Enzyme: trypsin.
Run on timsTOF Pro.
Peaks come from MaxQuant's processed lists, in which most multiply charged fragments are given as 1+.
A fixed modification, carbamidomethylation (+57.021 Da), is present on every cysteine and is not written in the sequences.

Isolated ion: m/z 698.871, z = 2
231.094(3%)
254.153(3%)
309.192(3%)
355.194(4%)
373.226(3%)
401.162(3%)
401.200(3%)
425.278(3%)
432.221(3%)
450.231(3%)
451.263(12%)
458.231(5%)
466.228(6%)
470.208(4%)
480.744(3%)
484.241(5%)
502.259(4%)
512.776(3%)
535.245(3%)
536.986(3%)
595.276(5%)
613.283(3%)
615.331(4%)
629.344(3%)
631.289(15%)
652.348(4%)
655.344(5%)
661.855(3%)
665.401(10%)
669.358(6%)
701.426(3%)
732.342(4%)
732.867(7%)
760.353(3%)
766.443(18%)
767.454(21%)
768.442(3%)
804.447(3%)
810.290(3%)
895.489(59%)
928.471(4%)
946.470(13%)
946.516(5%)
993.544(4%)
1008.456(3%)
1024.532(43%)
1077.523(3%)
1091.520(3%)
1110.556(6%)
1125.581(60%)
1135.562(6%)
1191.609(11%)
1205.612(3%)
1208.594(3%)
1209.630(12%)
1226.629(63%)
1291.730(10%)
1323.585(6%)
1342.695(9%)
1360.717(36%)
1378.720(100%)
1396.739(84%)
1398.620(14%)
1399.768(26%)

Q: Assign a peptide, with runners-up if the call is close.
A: GLTTEETK[hydroxyisobutyryl]YLR [fairly confident, 90%]

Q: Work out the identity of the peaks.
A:
  1396.739 parent
  1226.629 y9
  1125.581 y8
  895.489 y6
  1024.532 y7
  766.443 y5
  631.289 b6
  946.470 b8
  451.263 y3
  665.401 y4
  484.241 b5-H2O
  732.342 b7
  928.471 b8-H2O
  355.194 b4-H2O
  502.259 b5
  254.153 b3-H2O
  512.776 y7 2+
  661.855 y10-NH3 2+
  613.283 b6-H2O
  1091.520 b9-H2O
  1205.612 b10-NH3
  1208.594 y9-H2O

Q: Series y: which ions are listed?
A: y3, y4, y5, y6, y7, y8 and y9.